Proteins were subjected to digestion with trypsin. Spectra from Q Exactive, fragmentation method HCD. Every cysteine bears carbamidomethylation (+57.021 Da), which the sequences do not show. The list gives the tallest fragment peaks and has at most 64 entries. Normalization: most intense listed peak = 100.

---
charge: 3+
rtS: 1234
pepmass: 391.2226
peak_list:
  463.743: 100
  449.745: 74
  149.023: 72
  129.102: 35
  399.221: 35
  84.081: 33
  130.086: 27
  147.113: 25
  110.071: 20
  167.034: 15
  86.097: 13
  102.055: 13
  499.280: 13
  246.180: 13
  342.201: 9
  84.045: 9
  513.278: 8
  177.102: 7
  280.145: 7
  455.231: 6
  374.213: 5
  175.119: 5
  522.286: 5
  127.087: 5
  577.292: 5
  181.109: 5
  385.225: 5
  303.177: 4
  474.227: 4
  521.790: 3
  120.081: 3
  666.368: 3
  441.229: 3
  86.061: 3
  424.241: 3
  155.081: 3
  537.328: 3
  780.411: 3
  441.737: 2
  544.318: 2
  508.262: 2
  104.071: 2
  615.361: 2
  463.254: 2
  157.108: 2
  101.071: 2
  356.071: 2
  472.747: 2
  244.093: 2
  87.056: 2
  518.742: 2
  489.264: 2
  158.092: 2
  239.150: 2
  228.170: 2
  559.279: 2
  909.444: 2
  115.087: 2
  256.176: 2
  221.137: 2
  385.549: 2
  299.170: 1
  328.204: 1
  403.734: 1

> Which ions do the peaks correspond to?
84.045 immonium E-H2O | 84.081 immonium K-NH3 | 86.097 immonium L/I | 87.056 immonium N | 101.071 immonium Q | 102.055 immonium E | 129.102 y1-H2O | 130.086 y1-NH3 | 147.113 y1 | 157.108 b2++ | 221.137 b3++ | 228.170 y2-H2O | 244.093 internal EN | 246.180 y2 | 342.201 b5++ | 385.549 precursor-NH3+++ | 399.221 b6++ | 424.241 b3-NH3 | 455.231 b7-NH3++ | 463.743 b7++ | 489.264 y4 | 513.278 b8++ | 537.328 b4-NH3 | 666.368 b5-NH3 | 780.411 b6-NH3 | 909.444 b7-NH3

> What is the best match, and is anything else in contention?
{"RRQLENEVK": "very strong"}

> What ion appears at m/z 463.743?
Ion: b7++. m/z: 463.743. Corresponds to the first 7 residues (RRQLENE), charge 2+.